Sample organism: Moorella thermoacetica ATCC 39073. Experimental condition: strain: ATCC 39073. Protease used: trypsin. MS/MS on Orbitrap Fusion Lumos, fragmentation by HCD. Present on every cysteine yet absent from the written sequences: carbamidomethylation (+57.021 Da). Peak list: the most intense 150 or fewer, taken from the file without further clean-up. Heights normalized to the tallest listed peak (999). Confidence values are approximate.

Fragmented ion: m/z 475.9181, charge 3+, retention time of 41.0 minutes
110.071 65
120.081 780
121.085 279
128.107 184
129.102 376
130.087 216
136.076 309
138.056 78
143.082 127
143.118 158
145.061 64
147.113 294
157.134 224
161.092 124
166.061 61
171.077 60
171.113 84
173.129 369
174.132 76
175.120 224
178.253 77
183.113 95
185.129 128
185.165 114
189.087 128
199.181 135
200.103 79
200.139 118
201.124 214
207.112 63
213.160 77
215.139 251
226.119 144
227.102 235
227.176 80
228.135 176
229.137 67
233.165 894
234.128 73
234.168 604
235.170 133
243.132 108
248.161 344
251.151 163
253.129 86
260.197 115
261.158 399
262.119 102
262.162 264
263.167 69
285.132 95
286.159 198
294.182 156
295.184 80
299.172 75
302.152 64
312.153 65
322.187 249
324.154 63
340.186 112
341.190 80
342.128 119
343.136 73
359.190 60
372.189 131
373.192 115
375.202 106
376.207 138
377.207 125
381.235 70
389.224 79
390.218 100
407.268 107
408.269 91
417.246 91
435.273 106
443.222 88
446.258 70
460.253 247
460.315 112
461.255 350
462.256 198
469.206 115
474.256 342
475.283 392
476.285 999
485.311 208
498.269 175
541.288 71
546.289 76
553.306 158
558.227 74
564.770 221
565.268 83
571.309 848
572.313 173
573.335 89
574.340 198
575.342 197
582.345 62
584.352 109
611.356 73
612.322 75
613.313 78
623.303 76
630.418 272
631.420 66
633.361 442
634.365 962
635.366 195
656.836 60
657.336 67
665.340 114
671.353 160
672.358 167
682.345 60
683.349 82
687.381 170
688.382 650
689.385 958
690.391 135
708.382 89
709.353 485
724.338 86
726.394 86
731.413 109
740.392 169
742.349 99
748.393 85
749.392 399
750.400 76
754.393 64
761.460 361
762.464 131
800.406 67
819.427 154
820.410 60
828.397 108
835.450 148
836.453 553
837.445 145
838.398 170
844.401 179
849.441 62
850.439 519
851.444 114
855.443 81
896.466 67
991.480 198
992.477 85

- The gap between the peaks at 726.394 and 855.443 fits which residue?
  They sit 129.049 apart, and that matches glutamate (E) (residue mass 129.043).

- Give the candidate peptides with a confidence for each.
  LAIHFGSEPPETK 0.99

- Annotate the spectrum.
  y1 +K at 147.113, y2 +T at 248.161, y4 +PE at 474.256, y5 +P at 571.309, y5 2+ at 286.159, y8 +GSE at 844.401, y9 +F at 991.480, y10 2+ +H at 564.770, y12 2+ +AI at 656.836, b2 +LA at 185.129, b4 +IH at 435.273, b5 +F at 582.345, b7 +GS at 726.394, b8 +E at 855.443, y1-H2O at 129.102, y1-NH3 at 130.087, y3-H2O at 359.190, y6-H2O at 682.345, b7-H2O at 708.382, a2 at 157.134, int AIH at 322.187, int EPP at 324.154, imm(H) at 110.071, imm(F) at 120.081, y10 2+ isotope at 565.268, y5 isotope at 572.313, y12 2+ isotope at 657.336, y9 isotope at 992.477
Probably co-isolated: VTDPEIFK, charge 2, m/z 474.76; its peaks: b2 at 201.124, y2 at 294.182, y3 at 407.268, y5 at 633.361, y6 at 748.393, y7 at 849.441